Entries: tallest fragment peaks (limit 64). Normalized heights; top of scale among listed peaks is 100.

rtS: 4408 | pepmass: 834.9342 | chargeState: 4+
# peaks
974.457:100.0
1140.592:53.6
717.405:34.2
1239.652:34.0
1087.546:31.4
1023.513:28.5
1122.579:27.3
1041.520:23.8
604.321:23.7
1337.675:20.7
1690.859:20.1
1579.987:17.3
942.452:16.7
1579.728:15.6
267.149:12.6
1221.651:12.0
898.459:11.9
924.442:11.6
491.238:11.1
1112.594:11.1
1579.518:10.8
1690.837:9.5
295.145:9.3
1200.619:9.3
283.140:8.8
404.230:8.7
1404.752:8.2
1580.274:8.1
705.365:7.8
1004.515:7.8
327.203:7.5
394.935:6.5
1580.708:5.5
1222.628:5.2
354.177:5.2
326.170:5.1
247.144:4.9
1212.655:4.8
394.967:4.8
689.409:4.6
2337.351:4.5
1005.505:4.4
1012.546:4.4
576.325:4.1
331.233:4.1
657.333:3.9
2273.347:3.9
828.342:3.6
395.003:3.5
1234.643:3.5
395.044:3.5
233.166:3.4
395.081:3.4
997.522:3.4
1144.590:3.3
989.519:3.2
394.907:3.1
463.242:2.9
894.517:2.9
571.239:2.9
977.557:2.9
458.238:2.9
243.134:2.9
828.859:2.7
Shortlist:
  EITSERPEVVVFFIPNAAHLIPSEEQWAK (confidence 0.90)
PTMs: none; Error: -3.4 ppm; Bond coverage: 11 of 28; From protein: Putative p30 dbc protein (G4VSY1); Protein positions: 319-347; Protein's organism: Schistosoma mansoni; Neutral mass: 3335.708 Da; Residues whose order the peaks leave open: E1-I2, T3-E8, F12-I14, P15-A18, P22-Q26, W27-K29
Assigned peaks: {"y3 +WAK": 404.230, "y8": 974.457, "y9 +I": 1087.546, "y10 +L": 1200.619, "y11 +H": 1337.675, "y15": 1690.859, "b2 +EI": 243.134, "b8": 942.452, "b9 +V": 1041.520, "b10 +V": 1140.592, "b11 +V": 1239.652, "b3-H2O": 326.170, "b8-H2O": 924.442, "b9-H2O": 1023.513, "b10-H2O": 1122.579, "b11-H2O": 1221.651, "b11-NH3": 1222.628, "a10": 1112.594, "int. VF": 247.144, "int. FF-CO": 267.149, "int. PNA": 283.140, "int. FF": 295.145, "int. PNAA": 354.177, "int. PNAAH": 491.238, "int. PSEEQ": 571.239, "int. PNAAHL": 604.321}

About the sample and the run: The sample is from Schistosoma mansoni. Conditions of this sample: material: esophageal fragment; time: adult, 45 days after mouse infection. Digest: trypsin.